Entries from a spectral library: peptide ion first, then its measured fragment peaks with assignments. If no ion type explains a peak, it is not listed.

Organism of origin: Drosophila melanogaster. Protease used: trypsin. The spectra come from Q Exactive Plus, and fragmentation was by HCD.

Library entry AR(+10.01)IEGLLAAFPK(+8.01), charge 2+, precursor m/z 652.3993
<pre>
- (102.055,2) [imm E]
- (120.081,33) [imm F]
- (137.117,13) [y1-H2O]
- (143.118,4) [int GL-CO]
- (155.127,13) [y1]
- (171.113,2) [int GL]
- (185.128,4) [int LA]
- (221.128,2) [b2-NH3]
- (227.176,2) [int LL]
- (234.169,16) [y2-H2O]
- (252.180,100) [y2]
- (399.249,11) [y3]
- (417.758,11) [b8++]
- (453.277,5) [b9++]
- (470.288,3) [y4]
- (480.281,4) [b4]
- (541.323,2) [y5]
- (763.470,5) [b7]
- (824.514,3) [y8]
- (834.508,9) [b8]
- (877.554,2) [a9]
- (905.545,31) [b9]
- (1024.619,18) [a10]
- (1052.614,70) [b10]
- (1066.635,2) [y10]
</pre>
Probability correct: 0.99